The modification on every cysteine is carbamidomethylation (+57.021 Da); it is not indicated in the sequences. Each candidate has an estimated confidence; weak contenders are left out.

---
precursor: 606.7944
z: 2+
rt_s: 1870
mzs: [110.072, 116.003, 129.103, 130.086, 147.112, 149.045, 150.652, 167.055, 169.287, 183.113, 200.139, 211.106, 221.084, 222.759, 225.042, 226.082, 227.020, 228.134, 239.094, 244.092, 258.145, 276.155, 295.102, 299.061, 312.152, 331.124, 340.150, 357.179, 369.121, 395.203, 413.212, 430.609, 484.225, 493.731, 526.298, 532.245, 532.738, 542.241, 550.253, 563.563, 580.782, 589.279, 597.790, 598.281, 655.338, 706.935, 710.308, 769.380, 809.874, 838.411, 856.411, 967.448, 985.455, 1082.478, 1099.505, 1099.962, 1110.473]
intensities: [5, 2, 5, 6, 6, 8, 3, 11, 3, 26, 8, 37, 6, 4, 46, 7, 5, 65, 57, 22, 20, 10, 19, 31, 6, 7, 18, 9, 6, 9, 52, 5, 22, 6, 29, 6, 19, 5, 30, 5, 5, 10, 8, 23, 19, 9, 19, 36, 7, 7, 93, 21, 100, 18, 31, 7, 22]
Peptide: LNESNELHEK
Probability: 99%
Not ruled out: -
Modified residues: none
Theoretical neutral mass: 1211.5782 Da
Matched intensity: 67%
Bonds covered: 9 of 9
Protein: Coiled-coil domain-containing protein 158 (CCDC158, Q5M9N0)
Position in protein: 94-103
Protein's organism: Homo sapiens
Peak identities:
y1: 147.112
y2: 276.155
y3: 413.212
y4: 526.298
y5: 655.338
y6: 769.380
y7: 856.411
y8: 985.455
y9: 1099.505
y9^2+: 550.253
b2: 228.134
b3: 357.179
y1-H2O: 129.103
y1-NH3: 130.086
y2-H2O: 258.145
y3-H2O: 395.203
y7-H2O: 838.411
y8-H2O: 967.448
y8-H2O^2+: 484.225
y9-NH3: 1082.478
b2-NH3: 211.106
b3-NH3: 340.150
a2: 200.139
parent-H2O^2+: 597.790
parent-NH3^2+: 598.281
internal NE-H2O: 226.082
internal NE: 244.092
internal NES: 331.124
H immonium: 110.072

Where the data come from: The sample originates from Homo sapiens. Enzyme used for proteolysis: trypsin. Which fragmentation method? HCD.